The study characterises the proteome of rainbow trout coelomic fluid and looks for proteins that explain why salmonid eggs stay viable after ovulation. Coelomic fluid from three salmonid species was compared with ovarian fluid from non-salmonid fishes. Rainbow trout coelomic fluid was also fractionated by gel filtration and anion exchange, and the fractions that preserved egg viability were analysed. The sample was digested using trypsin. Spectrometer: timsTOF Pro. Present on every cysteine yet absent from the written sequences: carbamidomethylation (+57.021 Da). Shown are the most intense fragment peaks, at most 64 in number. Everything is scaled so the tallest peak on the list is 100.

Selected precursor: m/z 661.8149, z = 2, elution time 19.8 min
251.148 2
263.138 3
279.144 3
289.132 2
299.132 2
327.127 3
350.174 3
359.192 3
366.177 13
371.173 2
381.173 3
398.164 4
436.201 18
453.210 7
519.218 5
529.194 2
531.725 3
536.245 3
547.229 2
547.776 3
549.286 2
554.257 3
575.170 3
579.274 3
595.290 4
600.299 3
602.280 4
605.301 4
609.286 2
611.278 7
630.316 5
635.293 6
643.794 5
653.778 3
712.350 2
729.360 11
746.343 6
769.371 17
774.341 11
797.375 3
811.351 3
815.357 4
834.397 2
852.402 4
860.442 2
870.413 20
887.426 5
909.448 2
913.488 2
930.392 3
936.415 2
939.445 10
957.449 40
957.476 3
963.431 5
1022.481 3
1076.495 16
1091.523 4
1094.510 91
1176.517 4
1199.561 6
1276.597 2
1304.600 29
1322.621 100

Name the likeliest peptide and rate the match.
DIHSTGYLSSDK
Reliability: very high, 99%

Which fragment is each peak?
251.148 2 internal IH
263.138 3 ?
279.144 3 ?
289.132 2 ?
299.132 2 ?
327.127 3 ?
350.174 3 ?
359.192 3 ?
366.177 13 b3
371.173 2 ?
381.173 3 ?
398.164 4 ?
436.201 18 y4
453.210 7 b4
519.218 5 ?
529.194 2 ?
531.725 3 ?
536.245 3 b5-H2O
547.229 2 ?
547.776 3 ?
549.286 2 y5
554.257 3 b5
575.170 3 ?
579.274 3 ?
595.290 4 y11-H2O^2
600.299 3 ?
602.280 4 ?
605.301 4 ?
609.286 2 ?
611.278 7 b6
630.316 5 ?
635.293 6 ?
643.794 5 ?
653.778 3 ?
712.350 2 y6
729.360 11 ?
746.343 6 a7
769.371 17 y7
774.341 11 b7
797.375 3 ?
811.351 3 ?
815.357 4 ?
834.397 2 ?
852.402 4 y8-H2O
860.442 2 ?
870.413 20 y8
887.426 5 b8
909.448 2 ?
913.488 2 ?
930.392 3 ?
936.415 2 ?
939.445 10 y9-H2O
957.449 40 y9
957.476 3 ?
963.431 5 ?
1022.481 3 ?
1076.495 16 y10-H2O
1091.523 4 ?
1094.510 91 y10
1176.517 4 b11
1199.561 6 ?
1276.597 2 ?
1304.600 29 ?
1322.621 100 prec

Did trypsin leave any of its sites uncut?
None.

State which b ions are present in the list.
b3, b4, b5, b6, b7, b8 and b11.

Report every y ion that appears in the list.
y4, y5, y6, y7, y8, y9 and y10.

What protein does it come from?
Moesin a (LOC110537292, A0A8C7WKM4, Oncorhynchus mykiss), residues 141 to 152; number of other genes with the same peptide: 3.